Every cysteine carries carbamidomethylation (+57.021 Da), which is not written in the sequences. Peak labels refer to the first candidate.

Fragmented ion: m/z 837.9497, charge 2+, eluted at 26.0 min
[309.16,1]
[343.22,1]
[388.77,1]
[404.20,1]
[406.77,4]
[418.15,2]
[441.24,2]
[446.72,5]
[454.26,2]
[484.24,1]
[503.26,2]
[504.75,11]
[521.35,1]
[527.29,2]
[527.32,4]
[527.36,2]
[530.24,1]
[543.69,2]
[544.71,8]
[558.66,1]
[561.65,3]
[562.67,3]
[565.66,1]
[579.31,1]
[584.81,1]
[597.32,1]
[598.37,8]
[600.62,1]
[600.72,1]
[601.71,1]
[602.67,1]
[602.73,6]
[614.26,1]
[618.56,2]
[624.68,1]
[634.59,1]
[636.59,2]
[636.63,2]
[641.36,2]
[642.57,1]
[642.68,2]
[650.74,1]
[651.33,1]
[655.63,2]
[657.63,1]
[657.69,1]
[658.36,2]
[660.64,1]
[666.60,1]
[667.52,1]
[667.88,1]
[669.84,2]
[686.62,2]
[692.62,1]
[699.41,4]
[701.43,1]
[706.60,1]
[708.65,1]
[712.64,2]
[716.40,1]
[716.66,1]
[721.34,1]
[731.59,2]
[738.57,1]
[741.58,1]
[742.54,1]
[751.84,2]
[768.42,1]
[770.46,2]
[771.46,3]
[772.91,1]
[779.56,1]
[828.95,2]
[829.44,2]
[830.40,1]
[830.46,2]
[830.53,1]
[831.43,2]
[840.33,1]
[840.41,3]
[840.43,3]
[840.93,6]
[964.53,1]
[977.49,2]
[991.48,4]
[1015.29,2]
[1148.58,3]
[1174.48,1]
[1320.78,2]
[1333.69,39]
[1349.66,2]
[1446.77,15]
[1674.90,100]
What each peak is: y5 (527.32), y6 (598.37), y7 (699.41), y8 (770.46), y9(2+) (454.26), y10 (964.53), y14 (1333.69), y15 (1446.77), b6 (597.32), b12 (1148.58), b6-18 (579.31), precursor-18(2+) (828.95), precursor-17(2+) (829.44), precursor (1674.90)
Possible peptides:
1. VEIPSANGHATAPALAR, 99%
PTMs: none
Elemental formula: C72H119N23O23
Calculated monoisotopic mass: 1673.8849 Da
Precursor mass error: -0.0 ppm
Explained intensity: 54%
Organism: Caulobacter vibrioides
Precursor neutral mass: 1673.885 Da
Order not shown by the fragments: V1-E2, P4-A6, P13-R17

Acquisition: The analysed material came from Caulobacter vibrioides NA1000. Recorded for this sample: strain: NA1000; medium: PYE. Digested with trypsin. Spectrometer: timsTOF Pro.